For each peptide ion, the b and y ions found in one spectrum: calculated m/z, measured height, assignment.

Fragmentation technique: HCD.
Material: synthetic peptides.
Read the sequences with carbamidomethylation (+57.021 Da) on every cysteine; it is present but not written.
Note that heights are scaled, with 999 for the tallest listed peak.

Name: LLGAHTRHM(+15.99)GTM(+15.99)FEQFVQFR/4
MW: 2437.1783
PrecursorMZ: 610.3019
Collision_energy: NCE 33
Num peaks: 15
175.119 277 y_1
227.175 94 b_2
322.187 224 y_2
446.885 86 b_12+++
450.246 686 y_3
517.272 80 b_9++
549.314 764 y_4
596.306 205 b_11++
669.824 606 b_12++
696.383 999 y_5
743.358 280 b_13++
807.879 410 b_14++
824.441 592 y_6
871.909 280 b_15++
945.443 75 b_16++

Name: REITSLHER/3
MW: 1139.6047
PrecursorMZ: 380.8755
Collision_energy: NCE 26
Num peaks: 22
175.119 183 y_1
221.114 529 y_3++
250.645 24 b_4++
277.656 147 y_4++
286.151 135 b_2
304.162 337 y_2
321.172 71 y_5++
371.696 26 y_6++
399.235 273 b_3
419.233 44 b_7++
428.238 7 y_7++
441.220 999 y_3
483.754 30 b_8++
492.759 43 y_8++
500.283 126 b_4
554.305 233 y_4
587.315 599 b_5
641.337 242 y_5
700.399 260 b_6
742.384 72 y_6
855.468 19 y_7
984.511 9 y_8

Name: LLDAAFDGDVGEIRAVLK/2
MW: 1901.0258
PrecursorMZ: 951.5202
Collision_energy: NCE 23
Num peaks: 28
147.113 134 y_1
227.175 114 b_2
260.197 370 y_2
342.202 123 b_3
413.239 142 b_4
484.277 339 b_5
578.838 136 y_11++
586.404 168 y_5
631.345 175 b_6
699.488 242 y_6
709.886 245 y_13++
745.404 226 y_14++
746.372 576 b_7
772.391 247 b_15++
780.923 936 y_15++
821.925 285 b_16++
838.436 738 y_16++
878.467 290 b_17++
885.552 539 y_8
894.978 226 y_17++
918.420 507 b_9
984.620 886 y_9
1156.668 999 y_11
1271.695 432 y_12
1418.764 557 y_13
1489.801 245 y_14
1642.844 157 b_16
1755.928 156 b_17

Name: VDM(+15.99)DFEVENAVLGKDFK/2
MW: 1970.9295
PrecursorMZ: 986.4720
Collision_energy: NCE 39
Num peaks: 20
147.113 344 y_1
215.103 404 b_2
294.181 896 y_2
362.138 303 b_3
409.208 565 y_3
477.165 379 b_4
537.303 305 y_4
594.325 999 y_5
624.233 71 b_5
707.409 735 y_6
753.276 114 b_6
806.477 233 y_7
852.344 18 b_7
877.514 152 y_8
991.557 152 y_9
1120.600 197 y_10
1219.668 143 y_11
1348.711 88 y_12
1495.779 42 y_13
1610.806 17 y_14

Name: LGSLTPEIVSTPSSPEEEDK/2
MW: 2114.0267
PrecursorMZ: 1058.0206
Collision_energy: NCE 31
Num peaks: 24
147.113 32 y_1
171.113 83 b_2
258.145 268 b_3
262.140 55 y_2
371.229 46 b_4
391.182 41 y_3
472.277 170 b_5
520.225 85 y_4
569.329 27 b_6
698.372 57 b_7
746.320 453 y_6
811.456 88 b_8
822.386 65 y_15++
833.352 165 y_7
910.524 54 b_9
920.384 52 y_8
1017.437 999 y_9
1118.485 239 y_10
1205.517 524 y_11
1304.585 346 y_12
1417.669 107 y_13
1546.712 34 y_14
1643.765 575 y_15
1744.812 42 y_16

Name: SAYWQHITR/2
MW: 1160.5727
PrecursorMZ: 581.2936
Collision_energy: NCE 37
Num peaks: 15
159.076 180 b_2
175.119 315 y_1
263.658 81 y_4++
276.167 330 y_2
389.251 287 y_3
420.727 112 y_6++
502.259 89 y_7++
508.219 45 b_4
526.310 909 y_4
537.778 14 y_8++
654.368 999 y_5
773.337 15 b_6
840.448 935 y_6
1003.511 367 y_7
1074.548 12 y_8

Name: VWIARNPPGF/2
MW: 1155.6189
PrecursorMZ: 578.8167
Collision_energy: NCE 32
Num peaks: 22
166.086 56 y_1
223.108 9 y_2
286.155 408 b_2
320.160 111 y_3
370.714 27 b_6++
399.239 24 b_3
417.213 257 y_4
419.240 11 b_7++
436.243 7 y_8++
467.767 9 b_8++
470.276 7 b_4
496.277 5 b_9++
529.283 11 y_9++
531.256 17 y_5
626.377 79 b_5
687.357 84 y_6
740.420 289 b_6
758.394 482 y_7
837.473 31 b_7
871.478 999 y_8
991.547 37 b_9
1057.558 91 y_9

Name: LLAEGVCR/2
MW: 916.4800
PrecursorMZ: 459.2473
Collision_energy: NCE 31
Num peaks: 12
175.119 97 y_1
227.175 272 b_2
298.213 50 b_3
335.150 25 y_2
346.163 21 y_6++
402.705 21 y_7++
427.255 10 b_4
434.218 20 y_3
491.239 282 y_4
620.282 239 y_5
691.319 999 y_6
804.403 162 y_7

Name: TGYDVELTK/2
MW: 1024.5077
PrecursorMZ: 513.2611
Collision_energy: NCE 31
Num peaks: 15
147.113 98 y_1
159.076 430 b_2
248.160 216 y_2
322.140 59 b_3
361.245 203 y_3
434.227 86 y_7++
437.167 94 b_4
490.287 237 y_4
536.235 17 b_5
589.356 410 y_5
665.278 16 b_6
704.383 999 y_6
778.362 17 b_7
867.446 638 y_7
924.467 585 y_8

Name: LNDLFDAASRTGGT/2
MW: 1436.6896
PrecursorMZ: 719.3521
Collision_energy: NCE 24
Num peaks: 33
120.066 15 y_1
177.087 27 y_2
228.134 271 b_2
234.108 12 y_3
335.156 95 y_4
343.161 999 b_3
456.245 307 b_4
491.257 130 y_5
491.733 17 y_10++
548.275 14 y_11++
552.278 20 b_10++
578.289 409 y_6
602.801 36 b_11++
603.314 148 b_5
605.789 9 y_12++
631.312 51 b_12++
649.326 433 y_7
659.823 62 b_13++
662.810 31 y_13++
718.341 91 b_6
720.363 407 y_8
789.378 54 b_7
835.390 785 y_9
860.415 48 b_8
947.447 15 b_9
982.459 802 y_10
1095.543 146 y_11
1103.548 92 b_10
1204.596 36 b_11
1210.570 227 y_12
1261.617 13 b_12
1318.639 5 b_13
1324.613 30 y_13

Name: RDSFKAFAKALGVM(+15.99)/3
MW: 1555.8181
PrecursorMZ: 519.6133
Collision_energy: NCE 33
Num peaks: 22
166.053 999 y_1
265.122 91 y_2
272.135 53 b_2
317.669 33 b_5++
322.143 51 y_3
353.188 296 b_6++
359.167 69 b_3
426.722 81 b_7++
435.227 50 y_4
462.240 27 b_8++
506.236 316 b_4
526.288 140 b_9++
561.806 145 b_10++
618.348 143 b_11++
634.331 312 b_5
646.859 264 b_12++
696.393 432 b_13++
705.396 215 y_7
852.465 146 y_8
923.502 108 y_9
1051.568 32 b_9
1122.605 11 b_10

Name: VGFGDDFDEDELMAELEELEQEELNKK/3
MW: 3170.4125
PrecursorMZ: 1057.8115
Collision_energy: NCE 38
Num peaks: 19
147.113 331 y_1
157.097 382 b_2
275.208 409 y_2
389.251 915 y_3
476.214 317 b_5
502.335 785 y_4
631.377 585 y_5
760.420 617 y_6
888.479 659 y_7
1017.521 999 y_8
1097.406 291 b_10
1130.605 741 y_9
1226.448 770 b_11
1259.648 718 y_10
1339.532 450 b_12
1388.690 608 y_11
1501.774 525 y_12
1630.817 290 y_13
1701.854 311 y_14